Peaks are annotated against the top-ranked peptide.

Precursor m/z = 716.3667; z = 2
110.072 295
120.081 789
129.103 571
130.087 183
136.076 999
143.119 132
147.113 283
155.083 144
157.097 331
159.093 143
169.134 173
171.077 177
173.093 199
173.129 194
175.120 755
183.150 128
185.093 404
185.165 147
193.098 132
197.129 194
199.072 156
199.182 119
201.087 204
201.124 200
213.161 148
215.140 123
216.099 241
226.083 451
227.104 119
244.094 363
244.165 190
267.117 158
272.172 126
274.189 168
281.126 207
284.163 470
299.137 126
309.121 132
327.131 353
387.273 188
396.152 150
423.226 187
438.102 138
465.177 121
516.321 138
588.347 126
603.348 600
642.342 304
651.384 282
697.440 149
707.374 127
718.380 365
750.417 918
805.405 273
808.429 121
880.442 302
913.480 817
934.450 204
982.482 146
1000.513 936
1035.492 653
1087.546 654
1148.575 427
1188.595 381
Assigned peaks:
immonium Y	136.076
a2+	157.097
immonium W	159.093
y1+	175.120
b2+	185.093
y2+	272.172
b3+	284.163
y5+	642.342
p-H2O++	707.374
y6+	805.405
y7+	934.450
y8+	1035.492
y9+	1148.575
Proposed sequence: SPVITEYPWSPR
Estimated confidence: very strong, 99%
Error: -0.4 ppm; Matched intensity: 27%; Order taken from the database: S1-P2, P8-S10
Further peaks fit a co-eluting peptide: ENTSSYFSELVR/2 at m/z 716.34, with b2+ 244.094, y2+ 274.189, y3+ 387.273, y5+ 603.348, y6+ 750.417, y7+ 913.480, y8+ 1000.513, y9+ 1087.546, y10+ 1188.595

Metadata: Digestion was done with trypsin. Fragmentation mode: HCD.